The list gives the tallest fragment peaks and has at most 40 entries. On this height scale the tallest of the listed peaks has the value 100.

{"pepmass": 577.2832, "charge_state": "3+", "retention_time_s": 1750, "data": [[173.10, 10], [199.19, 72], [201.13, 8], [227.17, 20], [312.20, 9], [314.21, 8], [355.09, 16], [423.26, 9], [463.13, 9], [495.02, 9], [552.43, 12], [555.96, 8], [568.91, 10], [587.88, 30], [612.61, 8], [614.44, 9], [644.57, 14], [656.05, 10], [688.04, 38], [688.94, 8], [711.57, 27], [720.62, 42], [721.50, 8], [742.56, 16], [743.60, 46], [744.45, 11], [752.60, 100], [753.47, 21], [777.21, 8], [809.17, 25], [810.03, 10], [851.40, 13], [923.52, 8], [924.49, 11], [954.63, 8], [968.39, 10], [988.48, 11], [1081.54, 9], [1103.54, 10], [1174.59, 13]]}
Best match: LIESIADHDEAIM(+15.99)EK
Posterior probability: 0.99
Calculated monoisotopic mass: 1728.8240 Da
Intensity explained: 61%
Cleavages seen: 9 of 14
Order not shown by the fragments: D9-I12, M13-K15
Assigned peaks:
199.19,a2
227.17,b2
314.21,b6^2
423.26,y3
495.02,y8^2
552.43,y9^2
587.88,y10^2
644.57,y11^2
688.04,y12^2
742.56,b7
743.60,y13-18^2
752.60,y13^2
809.17,y14^2
851.40,y7
988.48,y8
1103.54,y9
1174.59,y10

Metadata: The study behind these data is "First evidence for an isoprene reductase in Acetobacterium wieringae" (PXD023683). Experimental condition: organism: enrichment culture (Acetobacterium wieringae and Comamonas sp.); material: cells; medium: H2/bicarbonate minimal medium; treatment: isoprene; time: 10 days. Digestion: trypsin. For these measurements the instrument was Orbitrap Fusion Lumos and fragmentation was done by HCD. Fragments were measured at unit resolution, so match them within 0.5 m/z.